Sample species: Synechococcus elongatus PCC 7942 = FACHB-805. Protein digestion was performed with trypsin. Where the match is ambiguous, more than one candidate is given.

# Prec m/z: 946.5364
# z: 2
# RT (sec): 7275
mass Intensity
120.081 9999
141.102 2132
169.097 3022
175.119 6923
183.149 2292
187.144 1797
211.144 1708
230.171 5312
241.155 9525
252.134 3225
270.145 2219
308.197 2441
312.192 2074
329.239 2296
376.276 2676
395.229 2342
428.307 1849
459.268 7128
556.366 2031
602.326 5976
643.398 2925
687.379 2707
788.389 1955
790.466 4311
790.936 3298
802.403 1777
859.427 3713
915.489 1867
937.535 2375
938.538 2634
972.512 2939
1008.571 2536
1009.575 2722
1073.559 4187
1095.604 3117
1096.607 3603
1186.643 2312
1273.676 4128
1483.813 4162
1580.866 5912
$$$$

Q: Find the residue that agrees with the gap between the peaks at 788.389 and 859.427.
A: Difference 71.038, in line with alanine (A) (residue mass 71.037).

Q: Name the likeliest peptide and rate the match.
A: [Acetyl]-VVAPPLSLTLAADLAAGDR
P(correct): 0.90

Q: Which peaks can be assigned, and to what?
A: 241.155 b2; 175.119 y1; 602.326 y6; 1580.866 y16; 1073.559 y11; 1483.813 y15; 1273.676 y13; 859.427 y9; 790.936 y16++; 169.097 int AP; 972.512 y10; 308.197 int PPL; 395.229 int PPLS; 1186.643 y12; 183.149 int PL-CO; 141.102 int AP-CO; 312.192 b3; 788.389 y8; 211.144 int PL

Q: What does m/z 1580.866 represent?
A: The m/z 1580.866 peak is y16, meaning the last 16 residues (PPLSLTLAADLAAGDR), charge 1+.

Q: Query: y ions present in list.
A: y1, y6, y8, y9, y10, y11, y12, y13, y15 and y16.

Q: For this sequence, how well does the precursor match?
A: m/z (calc) = 946.5280; error = +8.9 ppm.

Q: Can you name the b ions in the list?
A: b2 and b3.